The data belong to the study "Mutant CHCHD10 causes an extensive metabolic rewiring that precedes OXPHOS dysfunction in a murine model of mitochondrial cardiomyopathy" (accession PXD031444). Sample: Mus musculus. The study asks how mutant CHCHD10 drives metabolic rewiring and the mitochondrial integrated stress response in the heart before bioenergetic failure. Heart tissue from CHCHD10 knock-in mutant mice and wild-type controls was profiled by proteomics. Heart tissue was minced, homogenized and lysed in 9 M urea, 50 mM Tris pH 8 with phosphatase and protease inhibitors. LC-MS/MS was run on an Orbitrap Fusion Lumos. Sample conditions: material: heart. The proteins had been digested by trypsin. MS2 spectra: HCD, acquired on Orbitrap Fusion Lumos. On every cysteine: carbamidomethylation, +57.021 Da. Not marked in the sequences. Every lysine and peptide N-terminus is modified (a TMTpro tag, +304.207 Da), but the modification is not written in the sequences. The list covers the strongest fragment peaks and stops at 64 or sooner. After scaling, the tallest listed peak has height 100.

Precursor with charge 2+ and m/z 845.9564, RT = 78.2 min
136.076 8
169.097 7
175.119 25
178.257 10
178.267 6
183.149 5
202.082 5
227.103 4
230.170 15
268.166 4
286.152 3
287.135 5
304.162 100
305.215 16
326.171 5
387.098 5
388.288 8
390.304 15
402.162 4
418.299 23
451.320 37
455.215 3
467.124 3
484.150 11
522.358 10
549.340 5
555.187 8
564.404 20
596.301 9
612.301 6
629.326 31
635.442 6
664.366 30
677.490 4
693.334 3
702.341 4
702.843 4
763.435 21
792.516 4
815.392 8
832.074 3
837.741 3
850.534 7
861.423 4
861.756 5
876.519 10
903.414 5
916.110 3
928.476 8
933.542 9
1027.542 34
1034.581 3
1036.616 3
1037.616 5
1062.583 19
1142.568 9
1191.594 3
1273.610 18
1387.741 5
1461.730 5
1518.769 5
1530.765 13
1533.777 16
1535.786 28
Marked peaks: y1 +R = 175.119, y2 +E = 304.162, y5 +PID = 629.326, y7 +GE = 815.392, y8 +I = 928.476, y9 +V = 1027.542, y10 +N[+0.9840] = 1142.568, y11 +M = 1273.610, b1 +I = 418.299, b2 +M = 549.340, b3 +N[+0.9840] = 664.366, b4 +V = 763.435, b5 +I = 876.519, b6 +G = 933.542, b7 +E = 1062.583, b10 +PID = 1387.741, y2-H2O = 286.152, y2-NH3 = 287.135, y3-NH3 = 402.162, y5-NH3 = 612.301, a1 = 390.304, a7 = 1034.581, int EP = 227.103, int PID = 326.171, int EPID = 455.215, cleaved tag = 305.215
Potential peptides:
1) IMN[+0.9840]VIGEPIDER, probability 99%
Mods: deamidation on N3 | Elemental formula: C67[13C]7H124N16[15N]2O24S | Calculated monoisotopic mass: 1689.8932 Da | Mass error: +3.0 ppm | Share of listed intensity explained: 58% | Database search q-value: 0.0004 | Protein match: ATP synthase F(1) complex catalytic subunit beta, mitochondrial (Atp5f1b, P56480) | Organism: Mus musculus | Order not fixed by the main ion series: P8-D10